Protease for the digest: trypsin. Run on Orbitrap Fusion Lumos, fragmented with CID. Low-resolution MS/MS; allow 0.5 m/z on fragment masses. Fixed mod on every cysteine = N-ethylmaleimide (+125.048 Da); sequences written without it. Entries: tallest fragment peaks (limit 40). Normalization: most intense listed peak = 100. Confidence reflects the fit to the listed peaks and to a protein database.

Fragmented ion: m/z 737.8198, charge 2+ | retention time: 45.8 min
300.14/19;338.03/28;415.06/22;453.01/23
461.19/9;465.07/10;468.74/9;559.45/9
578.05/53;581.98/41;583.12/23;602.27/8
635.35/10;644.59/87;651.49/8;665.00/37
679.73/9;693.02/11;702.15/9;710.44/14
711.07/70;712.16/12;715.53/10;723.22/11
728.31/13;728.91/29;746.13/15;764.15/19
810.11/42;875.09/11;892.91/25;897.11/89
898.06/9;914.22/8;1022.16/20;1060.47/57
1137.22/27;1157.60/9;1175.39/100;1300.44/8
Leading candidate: DAIDYSVEEDYR
Certainty: 99%
PTMs: none | Explained intensity: 81% | Bond coverage: 10 of 11 | Residues the ladder does not order: D1-A2
Assigned peaks:
338.03: y2
453.01: y3
581.98: y4
711.07: y5
810.11: y6
897.11: y7
1060.47: y8
1175.39: y9
644.59: y10^2
300.14: b3
415.06: b4
578.05: b5
665.00: b6
764.15: b7
1022.16: b9
1137.22: b10
1300.44: b11
693.02: y5-18
746.13: b7-18
875.09: b8-18
728.91: parent-18^2
712.16: y5+i
898.06: y7+i